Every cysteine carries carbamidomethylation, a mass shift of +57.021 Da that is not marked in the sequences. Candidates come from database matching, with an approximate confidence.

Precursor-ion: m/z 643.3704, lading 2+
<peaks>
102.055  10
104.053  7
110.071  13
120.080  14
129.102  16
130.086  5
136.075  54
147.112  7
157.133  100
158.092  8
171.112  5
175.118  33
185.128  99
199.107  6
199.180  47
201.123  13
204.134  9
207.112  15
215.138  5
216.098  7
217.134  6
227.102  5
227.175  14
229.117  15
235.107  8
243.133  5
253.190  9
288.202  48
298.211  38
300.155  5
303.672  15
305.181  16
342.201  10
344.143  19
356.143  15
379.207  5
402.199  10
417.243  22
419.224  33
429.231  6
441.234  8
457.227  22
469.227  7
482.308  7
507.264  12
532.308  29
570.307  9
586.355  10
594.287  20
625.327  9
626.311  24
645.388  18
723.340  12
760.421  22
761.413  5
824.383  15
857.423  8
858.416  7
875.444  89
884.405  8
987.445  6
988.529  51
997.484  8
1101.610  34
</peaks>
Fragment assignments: [(147.112, "y(1) +K"), (204.134, "y(2) +G"), (305.181, "y(3) +T"), (419.224, "y(4) +N"), (532.308, "y(5) +L"), (645.388, "y(6) +I"), (760.421, "y(7) +D"), (875.444, "y(8) +D"), (988.529, "y(9) +I"), (1101.610, "y(10) +L"), (185.128, "b(2) +AI"), (298.211, "b(3) +L"), (129.102, "y(1)-H2O"), (130.086, "y(1)-NH3"), (402.199, "y(4)-NH3"), (858.416, "y(8)-NH3"), (157.133, "a(2)"), (199.180, "int. IL-CO"), (201.123, "int. ID-CO"), (216.098, "int. NT"), (227.175, "int. IL"), (229.117, "int. ID"), (342.201, "int. LID"), (344.143, "int. IDD"), (457.227, "int. LIDD")]
Possible peptides:
1. AILIDDILNTGK | 0.99
Chemical formula: C57H100N14O19 | Theoretical neutral mass: 1284.7289 Da | Error: -2.1 ppm | Explained intensity: 60% | Backbone bonds with an ion: 10 of 11 | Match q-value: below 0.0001 | Source protein: Putative ribose-phosphate pyrophosphokinase 2 (prs2, Q8DU94) | Organism: Streptococcus mutans | Observed mass: 1284.726 Da | Order not fixed by the main ion series: A1-I2
Likely interfering peptide: GNPTLEVEVYTESGAFGR, charge 3, m/z 642.65; its peaks: y(1) 175.118, y(3) 379.207, y(5) 507.264, y(7) 723.340, y(8) 824.383, y(9) 987.445

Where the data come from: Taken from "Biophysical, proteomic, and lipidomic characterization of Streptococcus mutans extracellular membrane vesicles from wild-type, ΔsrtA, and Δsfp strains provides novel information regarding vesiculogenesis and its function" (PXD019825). In terms of species, the sample is from Streptococcus mutans serotype C. The sample: material: cytoplasmic membrane; medium: Terleckyj defined medium; genotype: wild type. Peptides were produced with trypsin as the protease. The data come from Q Exactive HF.